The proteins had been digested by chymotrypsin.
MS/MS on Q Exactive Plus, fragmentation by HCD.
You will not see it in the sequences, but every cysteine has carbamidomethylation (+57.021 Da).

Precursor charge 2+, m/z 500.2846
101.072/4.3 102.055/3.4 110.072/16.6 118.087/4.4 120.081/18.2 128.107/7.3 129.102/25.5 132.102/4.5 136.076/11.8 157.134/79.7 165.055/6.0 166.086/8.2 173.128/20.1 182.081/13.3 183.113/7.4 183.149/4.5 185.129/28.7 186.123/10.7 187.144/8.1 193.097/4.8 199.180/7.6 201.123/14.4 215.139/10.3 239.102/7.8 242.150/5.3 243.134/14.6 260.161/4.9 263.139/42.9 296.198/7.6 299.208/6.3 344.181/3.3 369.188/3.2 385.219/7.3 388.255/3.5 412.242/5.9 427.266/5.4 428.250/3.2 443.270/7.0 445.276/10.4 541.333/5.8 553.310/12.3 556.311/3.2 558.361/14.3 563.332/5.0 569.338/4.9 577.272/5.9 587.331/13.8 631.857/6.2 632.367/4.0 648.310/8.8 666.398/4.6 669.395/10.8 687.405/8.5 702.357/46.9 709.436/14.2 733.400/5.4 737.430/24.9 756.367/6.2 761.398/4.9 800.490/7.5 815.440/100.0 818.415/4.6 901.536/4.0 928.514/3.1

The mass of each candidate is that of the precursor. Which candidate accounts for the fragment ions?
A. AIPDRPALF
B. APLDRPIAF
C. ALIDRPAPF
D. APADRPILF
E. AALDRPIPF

C
The b and y ion matches total 5 for A, 3 for B, 9 for C, 2 for D and 4 for E.

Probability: 0.99
Fragment annotation: {"y7": 815.440, "a2": 157.134, "y6": 702.357, "y2": 263.139, "b2": 185.129, "b7": 737.430, "Imm-F": 120.081, "a7": 709.436, "y5": 587.331, "y1": 166.086, "int(IDR)": 385.219, "b5": 569.338, "b6": 666.398, "int(DRP)": 369.188}